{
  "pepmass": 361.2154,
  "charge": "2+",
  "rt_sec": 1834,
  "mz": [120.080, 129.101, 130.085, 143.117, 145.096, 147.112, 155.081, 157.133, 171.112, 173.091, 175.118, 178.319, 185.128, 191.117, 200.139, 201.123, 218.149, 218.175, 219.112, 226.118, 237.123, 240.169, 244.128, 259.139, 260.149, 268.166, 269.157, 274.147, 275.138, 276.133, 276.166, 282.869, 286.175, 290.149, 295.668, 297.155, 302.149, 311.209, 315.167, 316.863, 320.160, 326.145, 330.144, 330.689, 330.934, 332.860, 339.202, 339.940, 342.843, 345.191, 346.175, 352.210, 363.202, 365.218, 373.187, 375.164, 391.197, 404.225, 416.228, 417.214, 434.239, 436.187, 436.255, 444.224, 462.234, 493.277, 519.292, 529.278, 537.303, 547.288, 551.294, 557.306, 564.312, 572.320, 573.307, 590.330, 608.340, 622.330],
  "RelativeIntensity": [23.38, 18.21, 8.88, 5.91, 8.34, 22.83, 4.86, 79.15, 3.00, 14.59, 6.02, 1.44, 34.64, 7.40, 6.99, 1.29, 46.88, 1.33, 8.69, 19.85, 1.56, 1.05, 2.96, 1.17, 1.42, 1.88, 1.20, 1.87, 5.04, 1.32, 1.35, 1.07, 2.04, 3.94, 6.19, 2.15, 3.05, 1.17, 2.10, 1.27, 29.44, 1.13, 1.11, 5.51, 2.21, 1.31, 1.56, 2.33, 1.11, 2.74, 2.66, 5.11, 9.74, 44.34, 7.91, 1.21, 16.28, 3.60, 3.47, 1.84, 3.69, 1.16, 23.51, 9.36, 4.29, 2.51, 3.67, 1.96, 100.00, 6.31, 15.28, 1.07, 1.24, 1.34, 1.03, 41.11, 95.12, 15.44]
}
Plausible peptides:
- LATAFAK (0.99)
Modifications: none
Formula: C34H56N8O9
Monoisotopic mass: 720.4170 Da
Share of listed intensity explained: 82%
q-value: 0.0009
Measured neutral mass: 720.416 Da
Residues whose order the peaks leave open: none
Assignments:
| m/z | ion |
|---|---|
| 147.112 | y1 +K |
| 218.149 | y2 +A |
| 365.218 | y3 +F |
| 436.255 | y4 +A |
| 537.303 | y5 +T |
| 269.157 | y5(2+) |
| 608.340 | y6 +A |
| 185.128 | b2 +LA |
| 286.175 | b3 +T |
| 129.101 | y1-H2O |
| 130.085 | y1-NH3 |
| 200.139 | y2-H2O |
| 201.123 | y2-NH3 |
| 519.292 | y5-H2O |
| 260.149 | y5-H2O(2+) |
| 590.330 | y6-H2O |
| 295.668 | y6-H2O(2+) |
| 268.166 | b3-H2O |
| 339.202 | b4-H2O |
| 557.306 | b6-H2O |
| 157.133 | a2 |
| 352.210 | prec-H2O(2+) |
| 145.096 | internal AT-CO |
| 155.081 | internal AT-H2O |
| 173.091 | internal AT |
| 191.117 | internal AF-CO |
| 219.112 | internal AF |
| 226.118 | internal ATA-H2O |
| 244.128 | internal ATA |
| 290.149 | internal AFA |
| 302.149 | internal TAF-H2O |
| 320.160 | internal TAF |
| 391.197 | internal ATAF |
| 120.080 | imm(F) |

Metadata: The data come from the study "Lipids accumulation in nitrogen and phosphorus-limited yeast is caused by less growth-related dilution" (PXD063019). The study covers Yarrowia lipolytica and Rhodotorula toruloides. The sample: strain: IFO0880; material: cells; method: label-free data-dependent acquisition, Orbitrap Fusion Lumos. The digesting enzyme was trypsin. MS/MS fragmentation: HCD.